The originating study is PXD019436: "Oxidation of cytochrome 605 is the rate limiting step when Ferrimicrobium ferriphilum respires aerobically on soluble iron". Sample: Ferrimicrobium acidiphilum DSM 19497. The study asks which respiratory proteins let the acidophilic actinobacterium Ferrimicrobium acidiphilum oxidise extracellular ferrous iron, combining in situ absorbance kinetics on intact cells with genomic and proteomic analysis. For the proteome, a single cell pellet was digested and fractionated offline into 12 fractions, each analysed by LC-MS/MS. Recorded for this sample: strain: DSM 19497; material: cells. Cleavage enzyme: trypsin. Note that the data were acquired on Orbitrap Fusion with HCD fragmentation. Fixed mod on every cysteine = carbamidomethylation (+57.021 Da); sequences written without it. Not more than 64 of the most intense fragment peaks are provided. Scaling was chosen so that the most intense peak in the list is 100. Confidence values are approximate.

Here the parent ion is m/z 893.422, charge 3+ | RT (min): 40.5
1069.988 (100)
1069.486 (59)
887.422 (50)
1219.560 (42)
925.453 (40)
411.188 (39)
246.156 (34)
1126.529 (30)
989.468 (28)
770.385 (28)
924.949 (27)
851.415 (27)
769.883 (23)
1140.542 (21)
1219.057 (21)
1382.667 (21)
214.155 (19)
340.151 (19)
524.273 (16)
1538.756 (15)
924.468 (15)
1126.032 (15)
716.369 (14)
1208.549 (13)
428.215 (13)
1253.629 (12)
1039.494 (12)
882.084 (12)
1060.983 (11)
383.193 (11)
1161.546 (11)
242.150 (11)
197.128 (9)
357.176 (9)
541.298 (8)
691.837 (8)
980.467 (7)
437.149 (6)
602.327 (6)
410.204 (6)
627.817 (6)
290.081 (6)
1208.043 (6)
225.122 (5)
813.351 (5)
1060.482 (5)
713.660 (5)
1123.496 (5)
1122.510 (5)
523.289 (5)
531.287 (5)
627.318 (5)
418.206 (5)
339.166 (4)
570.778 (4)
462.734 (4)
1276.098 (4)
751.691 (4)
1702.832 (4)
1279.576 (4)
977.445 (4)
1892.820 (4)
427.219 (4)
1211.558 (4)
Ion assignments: [(214.155, "a_2"), (225.122, "b_2-17"), (242.150, "b_2"), (246.156, "y_2"), (290.081, "internal CE"), (339.166, "b_3-18"), (340.151, "b_3-17"), (357.176, "b_3"), (410.204, "b_4-18"), (411.188, "b_4-17"), (418.206, "y_4"), (427.219, "y_8^2"), (428.215, "b_4"), (437.149, "internal CEF"), (462.734, "y_9^2"), (523.289, "b_5-18"), (524.273, "b_5-17"), (531.287, "y_5"), (541.298, "b_5"), (570.778, "y_11^2"), (602.327, "y_6"), (627.318, "y_12^2"), (627.817, "y_12^2 iso1"), (691.837, "y_13^2"), (716.369, "y_7"), (769.883, "y_15^2"), (770.385, "y_15^2 iso1"), (813.351, "b_7-17"), (851.415, "y_16^2"), (887.422, "precursor-18^3"), (924.468, "y_9"), (924.949, "y_17^2"), (925.453, "y_17^2 iso1"), (977.445, "b_8"), (980.467, "y_18-18^2"), (989.468, "y_18^2"), (1039.494, "y_10"), (1060.482, "y_19-18^2"), (1060.983, "y_19-17^2"), (1069.486, "y_19^2"), (1069.988, "y_19^2 iso1"), (1126.032, "y_20^2"), (1126.529, "y_20^2 iso1"), (1140.542, "y_11"), (1161.546, "y_21^2"), (1208.043, "b_22-18^2"), (1208.549, "b_22-17^2"), (1219.057, "y_22^2"), (1219.560, "y_22^2 iso1"), (1253.629, "y_12"), (1279.576, "b_11-17"), (1382.667, "y_13"), (1538.756, "y_15")]
Sequence: QLDALCEFYGVELTDAHNALGDAR
Confidence: very strong
Modifications: only the fixed ones
Calculated monoisotopic mass: 2677.2442 Da
Explained intensity: 93%
Backbone bonds with an ion: 19 of 23
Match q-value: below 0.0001
Protein match: DNA polymerase III PolC-type (polC2, A0A0D8FRE2)
Residues: 145-168
Order not shown by the fragments: Q1-L2, G10-V11, G21-D22, A23-R24